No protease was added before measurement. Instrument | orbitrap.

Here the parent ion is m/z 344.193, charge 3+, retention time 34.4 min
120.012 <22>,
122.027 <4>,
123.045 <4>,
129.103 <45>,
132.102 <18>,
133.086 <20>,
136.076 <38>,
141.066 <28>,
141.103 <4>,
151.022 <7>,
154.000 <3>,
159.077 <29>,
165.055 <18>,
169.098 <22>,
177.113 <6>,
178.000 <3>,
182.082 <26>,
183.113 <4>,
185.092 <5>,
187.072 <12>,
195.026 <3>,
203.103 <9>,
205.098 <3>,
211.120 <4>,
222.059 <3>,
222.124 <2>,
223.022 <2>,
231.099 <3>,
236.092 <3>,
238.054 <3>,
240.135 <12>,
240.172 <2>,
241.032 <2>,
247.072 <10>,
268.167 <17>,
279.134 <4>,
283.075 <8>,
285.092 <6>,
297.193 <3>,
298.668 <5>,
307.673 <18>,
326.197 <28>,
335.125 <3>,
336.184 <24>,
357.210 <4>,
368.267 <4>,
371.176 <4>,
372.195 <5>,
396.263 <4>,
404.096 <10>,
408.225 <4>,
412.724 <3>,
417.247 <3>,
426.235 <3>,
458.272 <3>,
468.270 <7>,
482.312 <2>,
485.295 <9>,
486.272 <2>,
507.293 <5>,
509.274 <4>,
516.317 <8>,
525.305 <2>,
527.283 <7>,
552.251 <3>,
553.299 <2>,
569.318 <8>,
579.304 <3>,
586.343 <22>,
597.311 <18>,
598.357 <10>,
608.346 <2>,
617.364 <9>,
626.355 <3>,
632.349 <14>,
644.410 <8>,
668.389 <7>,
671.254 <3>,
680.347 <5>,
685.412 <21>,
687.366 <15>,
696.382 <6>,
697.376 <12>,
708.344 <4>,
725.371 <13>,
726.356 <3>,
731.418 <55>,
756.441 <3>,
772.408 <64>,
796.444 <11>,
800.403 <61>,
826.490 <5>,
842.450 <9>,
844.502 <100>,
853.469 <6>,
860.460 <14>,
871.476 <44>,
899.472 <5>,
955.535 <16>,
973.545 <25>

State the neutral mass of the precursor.
Mass (neutral) 1029.557 Da, computed as (m/z − 1.00728) × 3.

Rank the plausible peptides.
GEARTREVL (99%)

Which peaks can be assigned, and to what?
132.102 → y1 +L
516.317 → y4 +REV
617.364 → y5 +T
844.502 → y7 +AR
973.545 → y8 +E
187.072 → b2 +GE
336.184 → b6++
800.403 → b7 +E
899.472 → b8 +V
756.441 → y6-NH3
826.490 → y7-H2O
955.535 → y8-H2O
159.077 → a2
772.408 → a7
871.476 → a8
485.295 → internal ARTR
486.272 → internal TREV